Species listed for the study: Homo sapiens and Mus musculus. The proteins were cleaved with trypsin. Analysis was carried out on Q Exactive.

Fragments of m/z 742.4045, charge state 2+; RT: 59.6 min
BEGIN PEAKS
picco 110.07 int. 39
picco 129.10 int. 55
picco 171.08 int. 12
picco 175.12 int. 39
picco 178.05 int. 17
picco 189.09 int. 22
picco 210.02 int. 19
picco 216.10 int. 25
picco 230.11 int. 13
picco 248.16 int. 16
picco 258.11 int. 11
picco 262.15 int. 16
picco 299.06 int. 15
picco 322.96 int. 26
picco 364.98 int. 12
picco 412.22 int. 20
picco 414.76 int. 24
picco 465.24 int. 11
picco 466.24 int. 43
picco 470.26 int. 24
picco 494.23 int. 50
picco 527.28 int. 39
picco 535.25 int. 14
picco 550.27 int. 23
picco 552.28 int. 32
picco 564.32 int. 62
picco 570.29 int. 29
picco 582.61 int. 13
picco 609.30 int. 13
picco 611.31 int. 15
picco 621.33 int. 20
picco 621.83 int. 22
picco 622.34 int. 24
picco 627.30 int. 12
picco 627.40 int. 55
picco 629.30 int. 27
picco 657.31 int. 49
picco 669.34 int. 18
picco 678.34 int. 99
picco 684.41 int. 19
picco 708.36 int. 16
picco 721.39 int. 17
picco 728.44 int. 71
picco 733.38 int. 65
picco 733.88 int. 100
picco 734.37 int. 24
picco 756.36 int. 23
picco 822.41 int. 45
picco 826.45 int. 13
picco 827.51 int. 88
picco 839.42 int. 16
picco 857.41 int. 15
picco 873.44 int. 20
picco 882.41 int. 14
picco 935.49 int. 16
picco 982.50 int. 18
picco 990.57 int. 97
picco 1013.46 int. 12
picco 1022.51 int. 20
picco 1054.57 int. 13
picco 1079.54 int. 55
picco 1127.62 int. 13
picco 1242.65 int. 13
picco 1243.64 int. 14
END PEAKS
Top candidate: GAIDHYVTPVKAGR - 99%
Modified residues: none | Elemental formula: C66H106N20O19 | Calculated monoisotopic mass: 1482.7943 Da | Precursor error: +0.1 ppm | Explained intensity: 45% | Cleavages seen: 8 of 13 | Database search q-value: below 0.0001 | Protein match: Large ribosomal subunit protein uL16m (MRPL16, Q9NX20) | Position in protein: 145-158 | Taxon: Homo sapiens | Observed mass: 1482.794 Da | Order not fixed by the main ion series: G1-I3, P9-V10, K11-G13
Labelled peaks: 175.12: y1 +R, 627.40: y6, 728.44: y7 +T, 827.51: y8 +V, 990.57: y9 +Y, 1127.62: y10 +H, 564.32: y10^2+, 1242.65: y11 +D, 621.83: y11^2+, 494.23: b5, 657.31: b6 +Y, 756.36: b7 +V, 857.41: b8 +T, 527.28: b10^2+ +PV, 839.42: b8-H2O, 466.24: a5, 629.30: a6, 733.88: parent-NH3^2+, 110.07: immonium H